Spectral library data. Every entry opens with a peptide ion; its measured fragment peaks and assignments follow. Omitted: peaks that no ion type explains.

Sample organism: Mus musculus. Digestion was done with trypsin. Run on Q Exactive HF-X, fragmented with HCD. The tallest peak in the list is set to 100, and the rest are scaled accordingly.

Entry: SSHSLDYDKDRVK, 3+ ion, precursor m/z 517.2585
110.072;39 "imm H"|129.102;100 "y1-H2O"|136.076;45 "imm Y"|
147.113;33 "y1"|312.127;7 "b3"|323.207;14 "y5++"|
395.679;17 "b7++"|459.236;33 "y11+++"|462.251;22 "y7++"|
619.822;26 "y10++"|627.272;10 "b6"|645.392;9 "y5"|
688.338;8 "y11++"|760.435;9 "y6"|790.349;14 "b7"
How sure: almost certain, 99%

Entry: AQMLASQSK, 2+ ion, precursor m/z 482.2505
84.045;18 "imm Q-NH3"|84.081;71 "imm K-NH3"|86.097;45 "imm L/I"|
129.102;88 "y1-H2O"|130.087;46 "y1-NH3"|147.113;76 "y1"|
183.077;53 "b2-NH3"|200.103;100 "b2"|234.145;11 "y2"|
331.143;10 "b3"|345.175;7 "y3-NH3"|362.202;7 "y3"|
449.235;23 "y4"|520.274;40 "y5"|633.355;31 "y6"|
764.394;47 "y7"|875.433;5 "y8-NH3"
How sure: almost certain, 99%

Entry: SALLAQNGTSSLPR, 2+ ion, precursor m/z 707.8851
175.119;53 "y1"|244.166;67 "a3"|272.161;100 "b3"|
385.248;24 "b4"|559.324;15 "y5"|717.390;32 "y7"|
831.431;44 "y8"|942.470;10 "y9-NH3"|959.488;49 "y9"|
1013.504;14 "b11-NH3"|1030.526;78 "b11"|1143.612;20 "b12"|
1144.615;21 "b12 isotope"
How sure: almost certain, 99%

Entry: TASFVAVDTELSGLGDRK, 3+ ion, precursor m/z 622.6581
129.102;33 "y1-H2O"|145.097;100 "a2"|173.092;60 "b2"|
201.124;14 "internal-LS"|207.113;41 "internal-SF-CO"|235.108;42 "internal-SF"|
242.114;17 "b3-H2O"|260.123;15 "b3"|303.215;18 "y2"|
334.176;25 "internal-SFV"|389.178;11 "b4-H2O"|405.213;19 "internal-ASFV"|
475.263;18 "y4"|538.294;9 "y10++"|595.802;11 "y11++"|
680.856;38 "y13++"|730.391;25 "y14++"|732.400;51 "y7"|
845.484;30 "y8"|847.442;19 "y16++"|974.523;15 "y9"|
1075.573;18 "y10"|1190.599;37 "y11"|1289.665;16 "y12"|
1360.700;15 "y13"
How sure: almost certain, 99%